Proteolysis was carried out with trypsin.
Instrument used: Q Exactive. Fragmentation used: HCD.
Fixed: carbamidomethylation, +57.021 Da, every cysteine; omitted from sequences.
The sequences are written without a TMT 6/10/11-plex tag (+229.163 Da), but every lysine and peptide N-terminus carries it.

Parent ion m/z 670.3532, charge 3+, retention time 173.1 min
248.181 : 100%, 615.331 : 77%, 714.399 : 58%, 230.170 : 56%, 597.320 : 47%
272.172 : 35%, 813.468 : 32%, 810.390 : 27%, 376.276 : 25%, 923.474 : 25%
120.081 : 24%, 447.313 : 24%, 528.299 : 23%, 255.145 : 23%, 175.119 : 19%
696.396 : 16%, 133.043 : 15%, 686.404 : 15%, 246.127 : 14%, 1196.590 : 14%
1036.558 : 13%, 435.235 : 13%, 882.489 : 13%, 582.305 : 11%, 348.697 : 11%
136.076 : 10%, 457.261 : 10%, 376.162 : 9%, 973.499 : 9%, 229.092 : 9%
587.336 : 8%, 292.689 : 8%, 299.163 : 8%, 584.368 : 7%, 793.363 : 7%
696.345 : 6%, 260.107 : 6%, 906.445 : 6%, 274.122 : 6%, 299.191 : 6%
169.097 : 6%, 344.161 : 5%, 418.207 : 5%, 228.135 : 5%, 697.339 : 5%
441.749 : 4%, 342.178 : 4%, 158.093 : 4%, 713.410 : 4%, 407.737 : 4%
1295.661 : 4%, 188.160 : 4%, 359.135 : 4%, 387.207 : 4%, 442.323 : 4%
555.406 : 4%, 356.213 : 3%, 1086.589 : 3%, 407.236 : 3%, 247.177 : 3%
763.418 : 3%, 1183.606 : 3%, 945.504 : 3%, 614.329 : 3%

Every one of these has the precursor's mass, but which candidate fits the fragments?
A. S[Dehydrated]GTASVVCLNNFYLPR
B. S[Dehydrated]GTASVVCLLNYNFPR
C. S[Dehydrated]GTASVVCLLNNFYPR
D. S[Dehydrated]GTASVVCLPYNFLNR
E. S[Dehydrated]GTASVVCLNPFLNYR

Pick C, S[Dehydrated]GTASVVCLLNNFYPR.

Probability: 0.85
Peak annotations:
120.08 → imm F
133.04 → imm C(cam)
136.08 → imm Y
158.09 → y1-NH3
175.12 → y1
228.14 → internal LN
229.09 → internal NN
230.17 → whole tag
246.13 → internal CL-CO
255.15 → y2-NH3
260.11 → internal VC
272.17 → y2
274.12 → internal CL
299.19 → b1
342.18 → internal LNN
356.21 → b2
376.16 → internal NNF
387.21 → internal CLL
418.21 → y3-NH3
435.24 → y3
457.26 → b3
528.30 → b4
582.31 → y4
587.34 → a5
597.32 → b5-H2O
615.33 → b5
686.40 → a6
696.35 → y5
714.40 → b6
793.36 → y6-NH3
810.39 → y6
813.47 → b7
906.45 → y7-NH3
923.47 → y7
945.50 → a8
973.50 → b8
1036.56 → y8
1086.59 → b9
1196.59 → y9
1295.66 → y10